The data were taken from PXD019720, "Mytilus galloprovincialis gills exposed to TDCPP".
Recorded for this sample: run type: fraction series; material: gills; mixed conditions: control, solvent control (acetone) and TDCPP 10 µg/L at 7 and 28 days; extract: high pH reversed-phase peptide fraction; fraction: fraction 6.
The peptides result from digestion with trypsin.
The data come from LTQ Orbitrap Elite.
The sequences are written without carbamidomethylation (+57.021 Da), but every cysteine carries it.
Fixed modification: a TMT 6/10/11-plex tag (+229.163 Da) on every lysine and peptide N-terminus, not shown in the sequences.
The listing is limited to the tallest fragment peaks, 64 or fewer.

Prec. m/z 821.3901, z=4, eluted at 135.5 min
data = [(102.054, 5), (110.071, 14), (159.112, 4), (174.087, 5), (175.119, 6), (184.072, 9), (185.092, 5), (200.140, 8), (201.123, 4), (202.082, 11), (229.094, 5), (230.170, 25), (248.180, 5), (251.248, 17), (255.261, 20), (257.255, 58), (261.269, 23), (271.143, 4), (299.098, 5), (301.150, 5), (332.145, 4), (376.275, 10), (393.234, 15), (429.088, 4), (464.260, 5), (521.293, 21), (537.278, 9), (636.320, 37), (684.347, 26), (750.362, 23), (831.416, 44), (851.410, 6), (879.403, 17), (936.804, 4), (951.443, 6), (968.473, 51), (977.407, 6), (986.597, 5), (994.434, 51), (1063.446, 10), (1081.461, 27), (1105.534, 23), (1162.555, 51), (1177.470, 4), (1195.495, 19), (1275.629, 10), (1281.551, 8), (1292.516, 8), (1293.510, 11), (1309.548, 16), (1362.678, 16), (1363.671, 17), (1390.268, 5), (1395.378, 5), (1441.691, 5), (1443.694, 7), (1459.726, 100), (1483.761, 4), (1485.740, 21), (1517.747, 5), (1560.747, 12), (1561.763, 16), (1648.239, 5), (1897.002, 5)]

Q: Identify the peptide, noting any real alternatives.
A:
- YQDNEDSNNINSVTPSIGHHFFGTFGR (prob. 0.99)

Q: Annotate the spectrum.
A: imm(E) (102.054), imm(H) (110.071), int. SN-28 (174.087), y1 (175.119), int. SN-18 (184.072), int. PS (185.092), int. VT (201.123), int. SN (202.082), int. NN (229.094), intact tag (230.170), int. NSV (301.150), int. GHH (332.145), b1 (393.234), b2 (521.293), y5 (537.278), b3 (636.320), y6 (684.347), b4 (750.362), y7 (831.416), a5 (851.410), b5 (879.403), y8-17 (951.443), y8 (968.473), b6-17 (977.407), b6 (994.434), b7-18 (1063.446), b7 (1081.461), y9 (1105.534), y10 (1162.555), y11 (1275.629), a9 (1281.551), b9-17 (1292.516), b9-17 13C (1293.510), b9 (1309.548), y12 (1362.678), y12 13C (1363.671), y13 (1459.726)

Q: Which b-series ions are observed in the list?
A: b1, b2, b3, b4, b5, b6, b7 and b9.

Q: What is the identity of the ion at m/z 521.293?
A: The signal at m/z 521.293 is annotated b2: the first 2 residues (YQ), charge 1+.